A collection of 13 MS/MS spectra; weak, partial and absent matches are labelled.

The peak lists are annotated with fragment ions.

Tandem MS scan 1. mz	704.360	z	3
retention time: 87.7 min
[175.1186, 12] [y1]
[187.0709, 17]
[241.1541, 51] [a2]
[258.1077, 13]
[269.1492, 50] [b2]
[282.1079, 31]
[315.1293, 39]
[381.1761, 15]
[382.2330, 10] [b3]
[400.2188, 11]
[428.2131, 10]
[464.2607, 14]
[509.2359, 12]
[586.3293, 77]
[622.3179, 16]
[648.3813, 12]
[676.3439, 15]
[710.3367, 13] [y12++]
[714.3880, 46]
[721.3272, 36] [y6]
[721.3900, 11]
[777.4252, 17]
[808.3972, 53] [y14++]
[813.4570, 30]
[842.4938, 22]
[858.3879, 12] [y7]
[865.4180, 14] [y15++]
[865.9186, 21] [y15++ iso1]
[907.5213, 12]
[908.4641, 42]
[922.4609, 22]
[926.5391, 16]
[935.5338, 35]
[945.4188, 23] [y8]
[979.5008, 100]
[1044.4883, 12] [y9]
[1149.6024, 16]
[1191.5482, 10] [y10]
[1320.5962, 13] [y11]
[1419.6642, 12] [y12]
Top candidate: (+26)-ELLNPVVEFVSHPSTTC(cam)R, probability 85%

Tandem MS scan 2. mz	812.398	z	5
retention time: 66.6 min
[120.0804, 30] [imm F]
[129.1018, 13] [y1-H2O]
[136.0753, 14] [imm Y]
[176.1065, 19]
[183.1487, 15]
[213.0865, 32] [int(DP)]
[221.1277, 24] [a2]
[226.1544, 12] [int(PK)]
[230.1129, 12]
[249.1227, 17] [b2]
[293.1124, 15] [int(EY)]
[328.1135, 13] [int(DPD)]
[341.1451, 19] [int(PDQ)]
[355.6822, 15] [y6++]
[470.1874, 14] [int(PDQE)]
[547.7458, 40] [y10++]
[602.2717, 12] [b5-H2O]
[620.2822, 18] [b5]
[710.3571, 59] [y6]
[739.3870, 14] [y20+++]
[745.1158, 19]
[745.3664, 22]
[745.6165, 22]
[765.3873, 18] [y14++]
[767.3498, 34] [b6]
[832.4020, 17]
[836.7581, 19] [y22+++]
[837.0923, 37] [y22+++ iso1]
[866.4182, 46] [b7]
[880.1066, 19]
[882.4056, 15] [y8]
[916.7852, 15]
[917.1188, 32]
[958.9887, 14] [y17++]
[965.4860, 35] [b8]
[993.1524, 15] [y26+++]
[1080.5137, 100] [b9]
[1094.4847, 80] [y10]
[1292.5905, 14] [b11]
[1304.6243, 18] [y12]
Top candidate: FTFSHFVVDPDQEYEVTVHHLPKPIPDGDPNHQSK with an M+1 precursor, probability 90%

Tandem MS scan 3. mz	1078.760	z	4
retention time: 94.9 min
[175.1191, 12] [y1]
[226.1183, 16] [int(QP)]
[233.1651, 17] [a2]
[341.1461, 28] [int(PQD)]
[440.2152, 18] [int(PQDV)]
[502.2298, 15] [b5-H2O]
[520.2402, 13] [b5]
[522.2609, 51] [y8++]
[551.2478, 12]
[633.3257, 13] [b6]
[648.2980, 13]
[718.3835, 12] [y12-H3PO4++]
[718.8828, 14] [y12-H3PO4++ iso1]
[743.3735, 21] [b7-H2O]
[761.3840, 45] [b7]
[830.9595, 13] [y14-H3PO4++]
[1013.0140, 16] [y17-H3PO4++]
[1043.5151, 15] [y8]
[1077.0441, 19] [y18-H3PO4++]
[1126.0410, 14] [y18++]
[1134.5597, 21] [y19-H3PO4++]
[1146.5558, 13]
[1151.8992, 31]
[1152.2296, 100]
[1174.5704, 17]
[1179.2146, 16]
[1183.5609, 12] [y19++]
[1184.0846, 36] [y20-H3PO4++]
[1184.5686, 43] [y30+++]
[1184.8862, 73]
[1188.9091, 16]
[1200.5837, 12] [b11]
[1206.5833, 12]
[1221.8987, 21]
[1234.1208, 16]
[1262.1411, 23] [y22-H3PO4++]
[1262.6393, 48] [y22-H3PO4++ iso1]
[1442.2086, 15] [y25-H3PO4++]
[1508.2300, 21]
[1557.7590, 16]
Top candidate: IFDGSLQPQDVMC(cam)SIGVVDQGC(cam)FPKPLLS(ph)PEERDIER, probability 75%

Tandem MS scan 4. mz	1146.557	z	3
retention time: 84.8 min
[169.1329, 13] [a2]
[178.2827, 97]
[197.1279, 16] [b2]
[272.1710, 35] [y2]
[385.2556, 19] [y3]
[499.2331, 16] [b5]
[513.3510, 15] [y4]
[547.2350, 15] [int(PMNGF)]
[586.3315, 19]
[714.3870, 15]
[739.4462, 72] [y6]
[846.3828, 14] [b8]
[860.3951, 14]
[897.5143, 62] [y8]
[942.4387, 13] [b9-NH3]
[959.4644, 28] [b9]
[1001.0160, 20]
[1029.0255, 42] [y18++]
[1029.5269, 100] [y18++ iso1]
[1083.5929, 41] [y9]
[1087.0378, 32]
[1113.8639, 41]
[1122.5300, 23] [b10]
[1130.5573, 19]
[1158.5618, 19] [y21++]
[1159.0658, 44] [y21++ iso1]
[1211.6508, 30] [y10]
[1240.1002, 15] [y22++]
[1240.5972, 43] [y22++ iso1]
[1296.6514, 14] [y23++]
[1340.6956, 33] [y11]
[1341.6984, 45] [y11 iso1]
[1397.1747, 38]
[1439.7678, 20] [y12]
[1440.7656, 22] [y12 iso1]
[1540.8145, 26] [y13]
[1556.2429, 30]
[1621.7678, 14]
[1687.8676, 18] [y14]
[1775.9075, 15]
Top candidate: VPMNGFAELYGSN(deam)GPQSFTVEQWGTPEKLPR, probability 85%; VPMNGFAELYGSNGPQ(deam)SFTVEQWGTPEKLPR, probability 10%
Localization is not certain.

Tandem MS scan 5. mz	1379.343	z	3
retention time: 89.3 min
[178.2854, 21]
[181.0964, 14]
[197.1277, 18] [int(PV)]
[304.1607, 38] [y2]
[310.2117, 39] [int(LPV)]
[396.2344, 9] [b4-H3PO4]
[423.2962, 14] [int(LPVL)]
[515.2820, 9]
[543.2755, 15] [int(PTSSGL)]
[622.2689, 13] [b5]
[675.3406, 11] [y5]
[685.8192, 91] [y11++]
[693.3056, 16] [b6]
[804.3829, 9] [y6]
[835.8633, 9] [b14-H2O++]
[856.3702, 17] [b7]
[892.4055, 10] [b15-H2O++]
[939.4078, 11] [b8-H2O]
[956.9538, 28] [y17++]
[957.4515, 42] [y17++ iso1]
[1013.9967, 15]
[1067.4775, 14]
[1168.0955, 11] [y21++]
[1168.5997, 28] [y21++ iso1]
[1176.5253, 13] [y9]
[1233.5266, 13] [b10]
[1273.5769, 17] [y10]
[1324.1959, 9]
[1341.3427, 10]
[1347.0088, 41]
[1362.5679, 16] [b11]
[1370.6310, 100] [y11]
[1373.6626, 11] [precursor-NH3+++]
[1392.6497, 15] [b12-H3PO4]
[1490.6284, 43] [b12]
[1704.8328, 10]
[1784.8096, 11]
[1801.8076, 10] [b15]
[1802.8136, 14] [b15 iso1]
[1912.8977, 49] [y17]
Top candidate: RGS(ph)LQAYTFEEQPTLPVLLPTSSGLPPGWEEKQDER, probability 85%

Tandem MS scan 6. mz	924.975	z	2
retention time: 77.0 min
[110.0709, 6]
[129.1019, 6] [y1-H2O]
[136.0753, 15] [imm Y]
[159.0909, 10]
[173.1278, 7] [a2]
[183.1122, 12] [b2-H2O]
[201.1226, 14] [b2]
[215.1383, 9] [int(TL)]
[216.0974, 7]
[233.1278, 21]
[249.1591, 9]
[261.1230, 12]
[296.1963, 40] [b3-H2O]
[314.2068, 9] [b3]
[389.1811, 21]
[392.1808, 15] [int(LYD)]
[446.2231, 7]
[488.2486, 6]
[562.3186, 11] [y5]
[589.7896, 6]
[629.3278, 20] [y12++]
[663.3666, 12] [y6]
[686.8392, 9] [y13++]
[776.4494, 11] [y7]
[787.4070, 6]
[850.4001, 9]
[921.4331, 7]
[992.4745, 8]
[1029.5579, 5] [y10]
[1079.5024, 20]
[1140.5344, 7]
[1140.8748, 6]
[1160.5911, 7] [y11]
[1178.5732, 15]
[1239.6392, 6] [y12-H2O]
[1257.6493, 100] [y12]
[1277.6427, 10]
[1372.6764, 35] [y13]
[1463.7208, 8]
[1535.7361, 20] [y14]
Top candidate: VTLYDPMN(-nh3)GVLTSVQTK, probability 70%

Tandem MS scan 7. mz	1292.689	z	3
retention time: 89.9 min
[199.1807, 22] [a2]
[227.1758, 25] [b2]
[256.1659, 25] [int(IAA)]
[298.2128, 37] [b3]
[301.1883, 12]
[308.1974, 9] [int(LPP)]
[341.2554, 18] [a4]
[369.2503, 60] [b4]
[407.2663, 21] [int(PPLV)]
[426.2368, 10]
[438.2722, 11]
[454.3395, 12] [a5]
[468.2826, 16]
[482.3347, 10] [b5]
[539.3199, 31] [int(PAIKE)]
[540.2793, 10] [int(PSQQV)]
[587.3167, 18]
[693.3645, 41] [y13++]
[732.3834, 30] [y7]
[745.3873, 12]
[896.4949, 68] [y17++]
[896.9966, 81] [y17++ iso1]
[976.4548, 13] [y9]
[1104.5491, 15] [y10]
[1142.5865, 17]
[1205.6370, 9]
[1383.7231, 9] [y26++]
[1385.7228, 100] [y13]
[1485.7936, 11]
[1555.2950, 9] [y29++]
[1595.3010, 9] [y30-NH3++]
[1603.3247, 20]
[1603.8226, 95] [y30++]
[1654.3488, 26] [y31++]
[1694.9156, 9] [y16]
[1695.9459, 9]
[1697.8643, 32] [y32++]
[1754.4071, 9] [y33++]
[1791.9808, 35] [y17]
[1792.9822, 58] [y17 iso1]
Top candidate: LIAALSTPSQQVQ(deam)ESVASC(cam)LPPLVPAIKEDAGGMIQR, probability 40%; LIAALSTPSQ(deam)QVQESVASC(cam)LPPLVPAIKEDAGGMIQR, probability 15%; LIAALSTPSQQ(deam)VQESVASC(cam)LPPLVPAIKEDAGGMIQR, probability 15%; LIAALSTPSQQVQESVASC(cam)LPPLVPAIKEDAGGMIQR with an M+1 precursor, probability 5%

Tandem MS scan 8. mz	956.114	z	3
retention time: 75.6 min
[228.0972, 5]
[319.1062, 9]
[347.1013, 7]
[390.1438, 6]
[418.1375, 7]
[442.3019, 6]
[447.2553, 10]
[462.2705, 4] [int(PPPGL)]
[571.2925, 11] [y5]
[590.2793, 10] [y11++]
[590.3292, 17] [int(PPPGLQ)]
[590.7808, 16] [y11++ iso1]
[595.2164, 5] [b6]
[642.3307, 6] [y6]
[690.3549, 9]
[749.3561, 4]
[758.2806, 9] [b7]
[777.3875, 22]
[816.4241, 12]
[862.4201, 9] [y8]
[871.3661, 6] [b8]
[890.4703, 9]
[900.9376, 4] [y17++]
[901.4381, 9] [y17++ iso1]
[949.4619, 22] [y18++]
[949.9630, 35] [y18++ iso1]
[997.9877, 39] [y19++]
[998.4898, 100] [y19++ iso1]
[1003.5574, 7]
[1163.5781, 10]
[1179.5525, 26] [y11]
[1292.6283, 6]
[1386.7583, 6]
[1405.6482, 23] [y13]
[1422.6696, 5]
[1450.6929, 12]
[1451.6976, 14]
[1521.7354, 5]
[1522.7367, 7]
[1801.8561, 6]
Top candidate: GGMDYAYIPPPGLQPEPGYGYAPNQGR with an M+1 precursor, probability 90%

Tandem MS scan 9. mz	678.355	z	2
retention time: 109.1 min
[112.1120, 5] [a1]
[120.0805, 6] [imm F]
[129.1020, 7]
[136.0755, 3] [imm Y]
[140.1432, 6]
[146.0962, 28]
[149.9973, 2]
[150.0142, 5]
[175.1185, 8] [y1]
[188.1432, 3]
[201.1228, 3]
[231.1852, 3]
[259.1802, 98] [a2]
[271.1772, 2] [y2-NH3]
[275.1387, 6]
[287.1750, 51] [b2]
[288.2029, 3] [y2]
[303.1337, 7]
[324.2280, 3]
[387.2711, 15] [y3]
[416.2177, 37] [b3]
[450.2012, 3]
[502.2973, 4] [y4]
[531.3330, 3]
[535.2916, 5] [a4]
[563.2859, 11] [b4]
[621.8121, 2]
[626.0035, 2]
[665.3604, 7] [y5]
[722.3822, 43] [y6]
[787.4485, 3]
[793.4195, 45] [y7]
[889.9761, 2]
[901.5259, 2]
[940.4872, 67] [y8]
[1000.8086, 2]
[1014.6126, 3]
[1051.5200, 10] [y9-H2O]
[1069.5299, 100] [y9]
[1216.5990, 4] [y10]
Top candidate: (+26)-LFEFAGYDVLR, probability 85%

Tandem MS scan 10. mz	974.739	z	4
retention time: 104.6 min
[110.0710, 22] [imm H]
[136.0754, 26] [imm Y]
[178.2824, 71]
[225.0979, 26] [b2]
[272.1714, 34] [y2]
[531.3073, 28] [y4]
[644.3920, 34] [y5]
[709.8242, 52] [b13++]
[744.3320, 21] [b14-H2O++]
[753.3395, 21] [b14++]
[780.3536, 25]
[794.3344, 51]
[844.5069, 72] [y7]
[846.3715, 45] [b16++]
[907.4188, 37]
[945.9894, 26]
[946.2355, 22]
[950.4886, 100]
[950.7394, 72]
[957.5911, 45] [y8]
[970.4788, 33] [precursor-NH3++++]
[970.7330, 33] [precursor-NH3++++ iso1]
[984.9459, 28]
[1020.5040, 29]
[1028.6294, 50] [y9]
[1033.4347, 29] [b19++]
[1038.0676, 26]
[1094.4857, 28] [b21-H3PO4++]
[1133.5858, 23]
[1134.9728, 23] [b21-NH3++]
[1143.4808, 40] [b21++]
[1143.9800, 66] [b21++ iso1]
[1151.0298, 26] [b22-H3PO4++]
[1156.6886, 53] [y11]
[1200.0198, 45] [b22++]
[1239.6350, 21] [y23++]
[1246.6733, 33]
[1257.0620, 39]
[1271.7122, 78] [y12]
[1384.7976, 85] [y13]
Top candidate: HSGS(ph)LTRDNLSGLSADMQDYGLIIDGAALSLIMKPR, probability 35%; HSGSLTRDNLS(ph)GLSADMQDYGLIIDGAALSLIMKPR, probability 35%; HSGSLT(ph)RDNLSGLSADMQDYGLIIDGAALSLIMKPR, probability 10%
Localization is not certain.

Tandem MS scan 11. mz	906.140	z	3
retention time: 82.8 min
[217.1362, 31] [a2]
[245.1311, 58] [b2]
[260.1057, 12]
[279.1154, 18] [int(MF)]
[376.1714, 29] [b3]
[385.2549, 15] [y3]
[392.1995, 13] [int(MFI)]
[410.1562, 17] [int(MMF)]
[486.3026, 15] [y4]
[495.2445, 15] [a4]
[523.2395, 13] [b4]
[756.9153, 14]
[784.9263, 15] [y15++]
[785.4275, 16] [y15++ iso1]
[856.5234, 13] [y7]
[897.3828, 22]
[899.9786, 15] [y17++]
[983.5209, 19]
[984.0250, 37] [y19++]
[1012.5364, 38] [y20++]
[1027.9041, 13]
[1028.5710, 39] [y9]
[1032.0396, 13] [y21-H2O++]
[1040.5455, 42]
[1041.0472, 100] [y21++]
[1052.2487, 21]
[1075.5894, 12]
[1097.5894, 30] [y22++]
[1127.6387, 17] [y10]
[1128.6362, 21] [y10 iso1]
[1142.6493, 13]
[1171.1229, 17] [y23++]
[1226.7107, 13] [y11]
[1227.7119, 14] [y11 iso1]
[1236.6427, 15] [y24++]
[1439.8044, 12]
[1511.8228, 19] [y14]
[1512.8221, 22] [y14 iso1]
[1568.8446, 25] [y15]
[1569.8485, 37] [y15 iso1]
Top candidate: IMMFIGGPATQ(deam)GPGMVVGDELKTPIR, probability 55%; IMMFIGGPATQGPGMVVGDELKTPIR with an M+1 precursor, probability 30%
Deamidation and a 13C precursor both add about 1 Da.

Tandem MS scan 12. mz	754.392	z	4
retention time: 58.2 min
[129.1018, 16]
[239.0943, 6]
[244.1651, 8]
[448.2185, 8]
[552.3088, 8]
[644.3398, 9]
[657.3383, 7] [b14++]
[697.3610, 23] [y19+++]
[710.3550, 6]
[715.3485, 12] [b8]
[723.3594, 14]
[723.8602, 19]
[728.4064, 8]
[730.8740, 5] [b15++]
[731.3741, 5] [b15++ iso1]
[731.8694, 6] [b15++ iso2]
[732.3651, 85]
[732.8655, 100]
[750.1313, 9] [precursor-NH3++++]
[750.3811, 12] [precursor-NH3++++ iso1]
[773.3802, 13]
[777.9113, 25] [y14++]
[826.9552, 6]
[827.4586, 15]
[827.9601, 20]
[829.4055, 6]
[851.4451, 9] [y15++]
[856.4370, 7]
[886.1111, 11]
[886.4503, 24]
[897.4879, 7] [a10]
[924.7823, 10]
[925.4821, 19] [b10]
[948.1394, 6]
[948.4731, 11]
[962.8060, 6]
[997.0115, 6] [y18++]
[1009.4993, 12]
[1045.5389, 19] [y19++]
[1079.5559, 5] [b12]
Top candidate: RGASQASGPLPGPHFPLPGR(me)GEVWGPGYR, probability 25%

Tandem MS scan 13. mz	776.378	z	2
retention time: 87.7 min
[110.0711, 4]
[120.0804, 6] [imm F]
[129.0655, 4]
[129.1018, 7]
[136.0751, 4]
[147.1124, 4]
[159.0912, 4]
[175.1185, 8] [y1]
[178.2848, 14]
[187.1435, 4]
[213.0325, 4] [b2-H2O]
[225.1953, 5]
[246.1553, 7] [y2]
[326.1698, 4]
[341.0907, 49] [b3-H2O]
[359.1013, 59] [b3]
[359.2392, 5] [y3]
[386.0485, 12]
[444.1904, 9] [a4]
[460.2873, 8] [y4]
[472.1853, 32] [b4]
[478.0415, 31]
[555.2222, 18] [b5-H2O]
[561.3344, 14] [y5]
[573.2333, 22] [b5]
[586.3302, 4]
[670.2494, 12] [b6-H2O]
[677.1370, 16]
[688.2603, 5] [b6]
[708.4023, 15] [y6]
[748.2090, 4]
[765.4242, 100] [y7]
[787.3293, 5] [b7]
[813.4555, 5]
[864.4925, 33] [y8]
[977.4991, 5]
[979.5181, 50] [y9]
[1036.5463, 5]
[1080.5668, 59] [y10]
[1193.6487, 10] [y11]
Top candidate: C(pyrocam)SQLTDVGFTTLAR, probability 75%

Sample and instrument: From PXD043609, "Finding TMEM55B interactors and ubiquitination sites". Sample origin: Homo sapiens. The study asks how the lysosomal protein TMEM55B coordinates cellular responses to oxidative stress. GFP-tagged TMEM55B (wild type or the PPXY-motif mutant P66A) was immunoprecipitated from U2OS cells treated with or without sodium arsenite, and the interactors and ubiquitination sites of TMEM55B were identified by mass spectrometry. Experimental condition: strain: U2OS; material: cells; genotype: overexpression of TMEM55B-GFP; extract: GFP immunoprecipitation, gel bands. Digestion enzyme: trypsin. Which instrument and fragmentation? Orbitrap Fusion Lumos and HCD.